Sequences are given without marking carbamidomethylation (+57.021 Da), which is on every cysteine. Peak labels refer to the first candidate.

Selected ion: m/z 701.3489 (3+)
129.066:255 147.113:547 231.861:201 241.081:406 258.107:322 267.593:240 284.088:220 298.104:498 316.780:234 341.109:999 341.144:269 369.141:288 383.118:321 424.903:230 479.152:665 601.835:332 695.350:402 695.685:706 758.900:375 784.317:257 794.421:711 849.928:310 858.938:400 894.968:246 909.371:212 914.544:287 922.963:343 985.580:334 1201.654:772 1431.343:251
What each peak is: 147.113: y1+ | 914.544: y8+ | 985.580: y9+ | 1201.654: y11+ | 758.900: y14++ | 794.421: y15++ | 858.938: y16++ | 922.963: y18++ | 258.107: b2+ | 849.928: y16-H2O++ | 241.081: b2-NH3+ | 298.104: b3-NH3+ | 369.141: b4-NH3+ | 784.317: b8-H2O+ | 695.350: precursor-H2O+++ | 695.685: precursor-NH3+++ | 129.066: GA internal
Candidate: QEGAEADTVSEAEVNRGVLK, probability 90%
Chemical formula: C86H144N26O35
Calculated mass: 2101.0287 Da
Precursor mass error: -1.8 ppm
Matched intensity: 62%
Cleavages seen: 8 of 19
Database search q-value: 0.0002
Protein match: Circadian locomoter output cycles protein kaput isoform X1 (LOC113494002, A0A7E5VHU9)
Protein's organism: Trichoplusia ni
Stretches of unproven order: Q1-E2, G3-A4, D7-V9, S10-E11, E13-L19

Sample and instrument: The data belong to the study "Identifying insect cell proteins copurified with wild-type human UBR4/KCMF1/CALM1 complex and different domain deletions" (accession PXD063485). The sample was prepared from Trichoplusia ni. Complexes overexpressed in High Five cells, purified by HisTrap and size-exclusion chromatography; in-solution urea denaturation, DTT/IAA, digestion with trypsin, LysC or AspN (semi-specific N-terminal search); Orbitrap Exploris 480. The sample: strain: High Five cells; material: purified recombinant human UBR4/KCMF1/CALM1 complex with copurified insect proteins; extract: HisTrap affinity and size-exclusion purification. Protease used: trypsin. Data were collected with HCD fragmentation on Orbitrap Exploris 480.